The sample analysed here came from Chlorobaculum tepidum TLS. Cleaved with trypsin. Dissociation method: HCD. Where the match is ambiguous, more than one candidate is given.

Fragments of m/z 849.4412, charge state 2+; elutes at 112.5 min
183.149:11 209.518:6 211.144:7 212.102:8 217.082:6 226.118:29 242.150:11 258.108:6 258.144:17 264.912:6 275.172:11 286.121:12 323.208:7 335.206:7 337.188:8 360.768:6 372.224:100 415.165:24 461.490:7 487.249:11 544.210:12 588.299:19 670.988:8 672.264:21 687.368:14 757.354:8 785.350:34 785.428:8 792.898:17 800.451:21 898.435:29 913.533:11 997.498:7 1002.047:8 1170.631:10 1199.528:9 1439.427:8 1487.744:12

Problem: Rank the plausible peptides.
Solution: IPGMEEQIIVTDPQK (confidence 99%)

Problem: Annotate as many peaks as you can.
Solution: 183.149 (a2); 211.144 (b2); 217.082 (int TD); 226.118 (int PQ); 242.150 (int QI); 258.108 (int EQ); 258.144 (y2-NH3); 275.172 (y2); 286.121 (int PGM); 372.224 (y3); 415.165 (int PGME); 487.249 (y4); 544.210 (int PGMEE); 588.299 (y5); 672.264 (int PGMEEQ); 687.368 (y6); 757.354 (a7); 785.350 (b7); 792.898 (y14++); 800.451 (y7); 898.435 (b8); 913.533 (y8); 1170.631 (y10); 1487.744 (y13)